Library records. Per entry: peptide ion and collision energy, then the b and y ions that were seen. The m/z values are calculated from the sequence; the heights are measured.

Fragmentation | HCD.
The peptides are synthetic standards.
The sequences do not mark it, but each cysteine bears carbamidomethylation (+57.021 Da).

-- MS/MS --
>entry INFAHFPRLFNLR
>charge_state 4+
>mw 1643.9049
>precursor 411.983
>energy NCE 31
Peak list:
• <peak mz="175.119" i="130"/> y1
• <peak mz="228.134" i="29"/> b2
• <peak mz="288.203" i="34"/> y2
• <peak mz="400.565" i="400"/> y9^3
• <peak mz="402.246" i="39"/> y3
• <peak mz="409.753" i="19"/> y6^2
• <peak mz="424.244" i="108"/> y10^3
• <peak mz="458.280" i="545"/> y7^2
• <peak mz="473.267" i="105"/> y11^3
• <peak mz="492.264" i="27"/> b8^2
• <peak mz="511.281" i="111"/> y12^3
• <peak mz="531.814" i="679"/> y8^2
• <peak mz="549.314" i="33"/> y4
• <peak mz="600.343" i="830"/> y9^2
• <peak mz="635.862" i="1000"/> y10^2
• <peak mz="662.398" i="47"/> y5
• <peak mz="709.396" i="152"/> y11^2
• <peak mz="983.521" i="12"/> b8

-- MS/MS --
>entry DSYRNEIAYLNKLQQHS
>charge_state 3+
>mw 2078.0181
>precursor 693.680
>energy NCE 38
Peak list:
• <peak mz="106.050" i="130"/> y1
• <peak mz="186.087" i="32"/> y3^2
• <peak mz="203.066" i="108"/> b2
• <peak mz="243.109" i="483"/> y2
• <peak mz="370.706" i="53"/> y6^2
• <peak mz="371.167" i="100"/> y3
• <peak mz="383.162" i="222"/> b6^2
• <peak mz="427.728" i="49"/> y7^2
• <peak mz="439.704" i="73"/> b7^2
• <peak mz="475.222" i="70"/> b8^2
• <peak mz="499.226" i="115"/> y4
• <peak mz="522.231" i="97"/> b4
• <peak mz="612.310" i="287"/> y5
• <peak mz="636.274" i="127"/> b5
• <peak mz="740.405" i="116"/> y6
• <peak mz="765.316" i="1000"/> b6
• <peak mz="790.907" i="92"/> b13^2
• <peak mz="854.448" i="266"/> y7
• <peak mz="878.400" i="421"/> b7
• <peak mz="949.437" i="933"/> b8
• <peak mz="967.532" i="101"/> y8
• <peak mz="1112.501" i="493"/> b9
• <peak mz="1130.595" i="48"/> y9
• <peak mz="1225.585" i="93"/> b10
• <peak mz="1339.628" i="92"/> b11

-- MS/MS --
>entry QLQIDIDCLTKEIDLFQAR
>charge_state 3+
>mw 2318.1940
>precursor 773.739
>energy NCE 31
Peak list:
• <peak mz="175.119" i="121"/> y1
• <peak mz="242.150" i="499"/> b2
• <peak mz="246.156" i="86"/> y2
• <peak mz="370.208" i="255"/> b3
• <peak mz="374.215" i="141"/> y3
• <peak mz="483.293" i="21"/> b4
• <peak mz="521.283" i="249"/> y4
• <peak mz="560.311" i="121"/> y9^2
• <peak mz="598.320" i="6"/> b5
• <peak mz="610.835" i="100"/> y10^2
• <peak mz="634.367" i="460"/> y5
• <peak mz="667.377" i="51"/> y11^2
• <peak mz="747.393" i="334"/> y12^2
• <peak mz="749.394" i="550"/> y6
• <peak mz="804.906" i="383"/> y13^2
• <peak mz="826.430" i="5"/> b7
• <peak mz="843.424" i="5"/> b14^2
• <peak mz="861.448" i="406"/> y14^2
• <peak mz="862.478" i="503"/> y7
• <peak mz="918.962" i="1000"/> y15^2
• <peak mz="973.501" i="41"/> b16^2
• <peak mz="975.504" i="718"/> y16^2
• <peak mz="986.461" i="5"/> b8
• <peak mz="991.521" i="458"/> y8
• <peak mz="1039.533" i="380"/> y17^2
• <peak mz="1096.075" i="59"/> y18^2
• <peak mz="1119.616" i="180"/> y9
• <peak mz="1200.593" i="14"/> b10
• <peak mz="1220.663" i="206"/> y10
• <peak mz="1333.747" i="44"/> y11
• <peak mz="1493.778" i="25"/> y12
• <peak mz="1608.805" i="17"/> y13

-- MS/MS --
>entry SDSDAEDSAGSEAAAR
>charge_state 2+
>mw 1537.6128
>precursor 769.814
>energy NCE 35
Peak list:
• <peak mz="175.119" i="192"/> y1
• <peak mz="203.066" i="531"/> b2
• <peak mz="246.156" i="109"/> y2
• <peak mz="290.098" i="104"/> b3
• <peak mz="317.193" i="141"/> y3
• <peak mz="388.230" i="208"/> y4
• <peak mz="405.125" i="214"/> b4
• <peak mz="476.162" i="168"/> b5
• <peak mz="517.273" i="111"/> y5
• <peak mz="604.305" i="133"/> y6
• <peak mz="605.205" i="101"/> b6
• <peak mz="661.326" i="884"/> y7
• <peak mz="720.232" i="45"/> b7
• <peak mz="732.363" i="592"/> y8
• <peak mz="819.396" i="783"/> y9
• <peak mz="934.422" i="1000"/> y10
• <peak mz="1063.465" i="690"/> y11
• <peak mz="1134.502" i="300"/> y12
• <peak mz="1249.529" i="216"/> y13
• <peak mz="1336.561" i="45"/> y14

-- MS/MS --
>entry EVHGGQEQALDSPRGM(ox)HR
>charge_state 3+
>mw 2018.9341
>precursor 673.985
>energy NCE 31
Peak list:
• <peak mz="175.119" i="153"/> y1
• <peak mz="366.177" i="312"/> b3
• <peak mz="423.199" i="47"/> b4
• <peak mz="428.714" i="277"/> y7^2
• <peak mz="486.227" i="14"/> y8^2
• <peak mz="578.288" i="24"/> y10^2
• <peak mz="642.317" i="73"/> y11^2
• <peak mz="674.810" i="134"/> b13^2
• <peak mz="706.839" i="60"/> y12^2
• <peak mz="770.868" i="41"/> y13^2
• <peak mz="799.379" i="212"/> y14^2
• <peak mz="827.889" i="1000"/> y15^2
• <peak mz="856.421" i="25"/> y7
• <peak mz="896.419" i="115"/> y16^2
• <peak mz="936.417" i="63"/> b9
• <peak mz="1164.528" i="40"/> b11

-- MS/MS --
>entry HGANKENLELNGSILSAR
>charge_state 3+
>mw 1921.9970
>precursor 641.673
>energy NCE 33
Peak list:
• <peak mz="175.119" i="182"/> y1
• <peak mz="195.088" i="183"/> b2
• <peak mz="246.156" i="28"/> y2
• <peak mz="266.125" i="39"/> b3
• <peak mz="319.156" i="36"/> b6^2
• <peak mz="333.188" i="171"/> y3
• <peak mz="376.178" i="104"/> b7^2
• <peak mz="380.168" i="210"/> b4
• <peak mz="432.720" i="153"/> b8^2
• <peak mz="446.272" i="270"/> y4
• <peak mz="497.241" i="216"/> b9^2
• <peak mz="508.263" i="74"/> b5
• <peak mz="553.783" i="108"/> b10^2
• <peak mz="559.356" i="175"/> y5
• <peak mz="610.805" i="35"/> b11^2
• <peak mz="637.305" i="34"/> b6
• <peak mz="646.388" i="256"/> y6
• <peak mz="703.410" i="775"/> y7
• <peak mz="751.348" i="94"/> b7
• <peak mz="817.453" i="1000"/> y8
• <peak mz="829.447" i="37"/> y15^2
• <peak mz="864.432" i="79"/> b8
• <peak mz="893.476" i="37"/> y17^2
• <peak mz="930.537" i="748"/> y9
• <peak mz="993.475" i="96"/> b9
• <peak mz="1059.579" i="347"/> y10
• <peak mz="1286.706" i="39"/> y12